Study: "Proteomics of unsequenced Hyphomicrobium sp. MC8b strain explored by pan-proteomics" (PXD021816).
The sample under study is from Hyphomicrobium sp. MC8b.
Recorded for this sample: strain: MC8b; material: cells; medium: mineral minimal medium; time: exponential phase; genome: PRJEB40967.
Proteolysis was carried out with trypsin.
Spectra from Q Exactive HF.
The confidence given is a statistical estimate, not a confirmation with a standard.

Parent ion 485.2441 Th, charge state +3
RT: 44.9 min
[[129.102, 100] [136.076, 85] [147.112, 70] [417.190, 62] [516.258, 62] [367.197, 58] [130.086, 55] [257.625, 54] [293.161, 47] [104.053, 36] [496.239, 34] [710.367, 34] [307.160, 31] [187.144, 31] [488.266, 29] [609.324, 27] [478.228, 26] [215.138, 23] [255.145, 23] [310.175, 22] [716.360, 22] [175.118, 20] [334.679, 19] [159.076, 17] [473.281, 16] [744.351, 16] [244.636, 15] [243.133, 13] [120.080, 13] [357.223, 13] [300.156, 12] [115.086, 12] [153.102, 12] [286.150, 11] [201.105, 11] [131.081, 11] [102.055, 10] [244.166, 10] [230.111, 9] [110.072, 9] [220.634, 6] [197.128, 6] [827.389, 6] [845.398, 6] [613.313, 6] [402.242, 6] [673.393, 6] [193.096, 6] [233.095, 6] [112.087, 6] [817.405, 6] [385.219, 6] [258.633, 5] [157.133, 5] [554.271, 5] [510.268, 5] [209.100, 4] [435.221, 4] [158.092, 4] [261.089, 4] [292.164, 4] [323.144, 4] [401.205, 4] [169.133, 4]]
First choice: MERVPMTLEGYK (tentative); alternatively MERVPMTIEGYK (tentative)
Ions assigned for the leading candidate: {"129.102": "y1-H2O", "136.076": "imm Y", "147.112": "y1", "417.190": "b3", "516.258": "b4", "367.197": "y3", "130.086": "y1-NH3", "104.053": "imm M", "496.239": "y4", "710.367": "y6", "307.160": "b5++", "187.144": "TL-CO internal", "488.266": "a4", "609.324": "y5", "478.228": "y4-H2O", "215.138": "TL internal", "310.175": "y2", "716.360": "a6", "744.351": "b6", "243.133": "LE internal", "300.156": "LEG internal", "286.150": "ER internal", "102.055": "imm E", "197.128": "VP internal", "827.389": "b7-H2O", "845.398": "b7", "613.313": "b5", "233.095": "a2", "112.087": "imm R-NH3", "817.405": "a7", "385.219": "ERV internal", "258.633": "b4++", "510.268": "y9-H2O++", "209.100": "b3++", "261.089": "b2", "292.164": "y2-H2O", "401.205": "TLEG internal", "169.133": "VP-CO internal"}